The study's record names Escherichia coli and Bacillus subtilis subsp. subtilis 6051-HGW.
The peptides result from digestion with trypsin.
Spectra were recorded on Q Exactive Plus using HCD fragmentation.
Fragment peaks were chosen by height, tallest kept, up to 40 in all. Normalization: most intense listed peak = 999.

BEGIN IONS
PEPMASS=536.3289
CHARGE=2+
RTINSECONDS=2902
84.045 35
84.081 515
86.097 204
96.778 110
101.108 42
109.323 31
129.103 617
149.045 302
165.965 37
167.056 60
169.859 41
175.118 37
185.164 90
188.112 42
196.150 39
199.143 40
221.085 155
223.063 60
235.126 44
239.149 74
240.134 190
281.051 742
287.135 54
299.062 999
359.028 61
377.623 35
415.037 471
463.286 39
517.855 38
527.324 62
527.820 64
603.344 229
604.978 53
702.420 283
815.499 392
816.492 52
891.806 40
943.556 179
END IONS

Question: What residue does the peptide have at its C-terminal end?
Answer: Arginine, R.

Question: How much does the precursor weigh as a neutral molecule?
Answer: The calculation (m/z − 1.00728) × 2 returns 1070.643 Da.

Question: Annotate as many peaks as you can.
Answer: 175.118 (y1); 603.344 (y5); 702.420 (y6); 815.499 (y7); 943.556 (y8); 287.135 (y2-NH3); 239.149 (b2-H2O); 240.134 (b2-NH3); 101.108 (a1); 527.324 (parent-H2O^2); 527.820 (parent-NH3^2); 84.045 (E-H2O immonium); 84.081 (K-NH3 immonium); 86.097 (L/I immonium)

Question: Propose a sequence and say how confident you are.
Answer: KQLVSVIER
Certainty: 99%
Other contenders: none

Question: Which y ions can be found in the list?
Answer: y1, y5, y6, y7 and y8.

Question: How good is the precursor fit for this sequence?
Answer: Taking 536.3297 as the calculated m/z, the error equals -1.4 ppm.

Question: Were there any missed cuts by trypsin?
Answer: The enzyme failed to cut after K1, giving a count of 1.

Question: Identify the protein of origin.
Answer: Iron-sulfur cluster assembly protein SufD (sufD, O32165, Bacillus subtilis), residues 426 to 434.